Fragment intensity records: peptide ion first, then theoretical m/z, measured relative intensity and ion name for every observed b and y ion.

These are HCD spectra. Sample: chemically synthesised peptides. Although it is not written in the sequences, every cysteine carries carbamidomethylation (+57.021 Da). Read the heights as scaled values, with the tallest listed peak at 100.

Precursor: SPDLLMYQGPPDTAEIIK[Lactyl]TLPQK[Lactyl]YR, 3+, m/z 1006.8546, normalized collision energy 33
175.119 = 64 y1
185.092 = 7 b2
300.119 = 9 b3
413.203 = 11 b4
526.287 = 11 b5
657.328 = 10 b6
763.410 = 100 y5
876.494 = 26 y6
977.541 = 58 y7
1005.471 = 10 b9
1177.658 = 28 y8
1290.742 = 11 y9

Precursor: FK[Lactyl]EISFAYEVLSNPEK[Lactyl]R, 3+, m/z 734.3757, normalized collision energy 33
175.119 = 100 y1
301.169 = 10 y4++
348.192 = 12 b2
375.235 = 19 y2
448.232 = 9 b7++
477.234 = 20 b3
529.763 = 10 b8++
590.318 = 10 b4
601.330 = 62 y4
715.373 = 26 y5
802.405 = 92 y6
824.419 = 15 b6
895.456 = 48 b7
915.489 = 52 y7
1014.558 = 24 y8
1058.519 = 20 b8
1143.600 = 9 y9
1187.562 = 14 b9

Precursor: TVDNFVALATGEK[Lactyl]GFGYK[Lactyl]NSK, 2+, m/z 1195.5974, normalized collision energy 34
147.113 = 21 y1
201.123 = 29 b2
234.145 = 19 y2
316.150 = 14 b3
348.188 = 56 y3
430.193 = 29 b4
548.304 = 65 y4
577.262 = 52 b5
676.330 = 15 b6
711.367 = 32 y5
730.357 = 14 y12++
747.367 = 7 b7
768.389 = 80 y6
860.451 = 7 b8
915.457 = 31 y7
972.479 = 100 y8
1172.595 = 45 y9
1301.637 = 11 y10
1358.659 = 58 y11
1459.706 = 58 y12
1530.743 = 61 y13
1643.828 = 32 y14
1714.865 = 33 y15
1813.933 = 9 y16

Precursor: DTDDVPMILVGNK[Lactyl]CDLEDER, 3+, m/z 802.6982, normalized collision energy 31
175.119 = 100 y1
217.082 = 91 b2
304.162 = 78 y2
332.109 = 40 b3
447.136 = 59 b4
546.204 = 30 b5
548.231 = 27 y4
625.770 = 25 y9++
735.861 = 23 b13++
776.342 = 28 y6
887.382 = 17 b8
930.945 = 10 y15++
1051.966 = 6 b18++
1146.030 = 3 y19++

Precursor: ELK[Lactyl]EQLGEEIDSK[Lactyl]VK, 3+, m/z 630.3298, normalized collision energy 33
147.113 = 24 y1
243.134 = 7 b2
246.181 = 11 y2
381.224 = 4 y6++
443.250 = 25 b3
446.297 = 12 y3
533.329 = 45 y4
572.293 = 8 b4
621.317 = 5 b10++
648.356 = 100 y5
700.351 = 21 b5
761.440 = 61 y6
813.435 = 14 b6
870.457 = 11 b7
890.483 = 42 y7
999.499 = 9 b8
1019.526 = 16 y8
1076.547 = 27 y9
1241.626 = 4 b10

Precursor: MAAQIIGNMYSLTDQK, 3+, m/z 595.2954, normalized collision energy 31
147.113 = 36 y1
203.085 = 20 b2
274.122 = 19 b3
275.171 = 38 y2
302.669 = 2 y5++
390.198 = 17 y3
402.181 = 34 b4
491.246 = 54 y4
493.237 = 6 y8++
515.265 = 48 b5
550.258 = 2 y9++
604.330 = 25 y5
628.349 = 20 b6
691.362 = 100 y6
791.401 = 3 y14++
854.425 = 39 y7
930.454 = 10 b9
1093.517 = 3 b10
1099.509 = 5 y9
1156.530 = 9 y10
1269.614 = 2 y11

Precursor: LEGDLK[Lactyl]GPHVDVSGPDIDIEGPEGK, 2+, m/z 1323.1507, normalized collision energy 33
204.134 = 38 y2
243.134 = 12 b2
415.182 = 15 b4
430.230 = 47 y4
487.251 = 100 y5
616.294 = 33 y6
729.378 = 43 y7
785.404 = 8 b7
959.463 = 11 y19++
1019.516 = 25 b9
1118.584 = 23 b10
1226.590 = 18 y12
1233.611 = 28 b11
1313.622 = 16 y13
1332.679 = 18 b12
1412.690 = 12 y14
1527.717 = 20 y15
1626.786 = 11 y16

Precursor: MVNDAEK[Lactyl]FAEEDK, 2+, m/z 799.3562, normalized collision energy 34
147.113 = 23 y1
231.116 = 60 b2
262.140 = 54 y2
345.159 = 13 b3
391.182 = 33 y3
460.186 = 11 b4
520.225 = 42 y4
531.223 = 3 b5
591.262 = 87 y5
738.330 = 100 y6
938.447 = 62 y7
1067.489 = 44 y8
1138.526 = 41 y9
1253.553 = 27 y10
1367.596 = 54 y11
1466.665 = 5 y12

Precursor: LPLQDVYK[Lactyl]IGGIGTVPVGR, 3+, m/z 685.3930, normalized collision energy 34
175.119 = 8 y1
211.144 = 4 b2
214.634 = 5 y4++
232.140 = 3 y2
264.169 = 1 y5++
324.228 = 1 b3
331.209 = 2 y3
343.203 = 1 y7++
428.256 = 51 y9++
428.262 = 51 y4
452.287 = 3 b4
515.284 = 8 b8++
527.330 = 12 y5
567.314 = 6 b5
571.826 = 1 b9++
600.337 = 1 b10++
628.378 = 17 y6
628.848 = 1 b11++
666.382 = 11 b6
685.390 = 100 b12++
685.399 = 100 y7
798.483 = 8 y8
829.445 = 14 b7
855.505 = 17 y9
912.526 = 48 y10
1025.610 = 12 y11
1029.562 = 17 b8
1142.646 = 4 b9
1199.667 = 2 b10
1256.688 = 6 b11
1369.773 = 1 b12